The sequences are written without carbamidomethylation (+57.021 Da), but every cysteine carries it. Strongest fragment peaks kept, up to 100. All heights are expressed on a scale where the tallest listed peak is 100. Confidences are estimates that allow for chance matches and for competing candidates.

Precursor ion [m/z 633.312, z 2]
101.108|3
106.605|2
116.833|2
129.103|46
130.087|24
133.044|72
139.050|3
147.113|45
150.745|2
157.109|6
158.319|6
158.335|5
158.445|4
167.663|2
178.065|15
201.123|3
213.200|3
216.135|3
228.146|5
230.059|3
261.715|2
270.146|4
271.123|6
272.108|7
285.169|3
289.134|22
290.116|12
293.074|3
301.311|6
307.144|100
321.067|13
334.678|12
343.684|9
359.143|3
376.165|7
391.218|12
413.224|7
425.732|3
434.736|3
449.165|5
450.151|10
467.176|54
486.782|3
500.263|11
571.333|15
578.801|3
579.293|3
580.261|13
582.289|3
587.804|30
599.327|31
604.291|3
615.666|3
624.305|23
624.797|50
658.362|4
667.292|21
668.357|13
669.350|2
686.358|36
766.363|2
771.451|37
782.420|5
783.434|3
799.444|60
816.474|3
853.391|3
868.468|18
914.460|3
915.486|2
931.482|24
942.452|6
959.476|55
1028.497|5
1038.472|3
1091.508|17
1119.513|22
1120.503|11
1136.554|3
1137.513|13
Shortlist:
- RAGQSVSLCCK [0.99]
PTMs: only the fixed ones
Formula: C49H88N18O17S2
Monoisotopic mass: 1264.6016 Da
Intensity explained: 81%
Protein match: Cartilage intermediate layer protein 1 (CILP, O75339)
Measured neutral mass: 1264.609 Da
Order taken from the database: R1-A2
Fragment annotation: 307.144 -> y2; 133.044 -> Imm-C(cam); 799.444 -> b8; 959.476 -> b9; 467.176 -> y3; 624.797 -> parent-NH3^2+; 129.103 -> y1-H2O; 147.113 -> y1; 771.451 -> a8; 686.358 -> b7; 599.327 -> b6; 130.087 -> y1-NH3; 931.482 -> a9; 624.305 -> parent-H2O^2+; 1119.513 -> b10; 289.134 -> y2-H2O; 667.292 -> y5; 1091.508 -> y10-H2O; 571.333 -> a6; 321.067 -> internal CC; 580.261 -> y4; 668.357 -> b7-H2O; 391.218 -> b8-H2O^2+; 334.678 -> b7-H2O^2+; 290.116 -> y2-NH3; 500.263 -> b5; 450.151 -> y3-NH3; 343.684 -> b7^2+; 413.224 -> b4; 942.452 -> b9-NH3; 782.420 -> b8-NH3; 449.165 -> y3-H2O; 228.146 -> b2; 658.362 -> a7; 853.391 -> y7; 1038.472 -> y9; 201.123 -> internal SL; 293.074 -> internal CC-CO; 101.108 -> Imm-K; 285.169 -> b3; 766.363 -> y6

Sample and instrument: The sample was prepared from Homo sapiens. Pooled culture medium (50 µL) and cartilage tissue digested with trypsin; nanoLC (EASY-nLC 1000, PepMap C18 25 cm) coupled to Q Exactive HF-X, DDA, label-free top-3 peptide quantification in Proteome Discoverer. Sample details: material: articular cartilage; clinical group: normal (Collins grade 0-1); treatment: no treatment; time: 21 days culture; medium: low-glucose phenol red-free DMEM. The enzyme used for digestion was trypsin. Mass spectrometer: Q Exactive HF-X. Fragmentation method: HCD.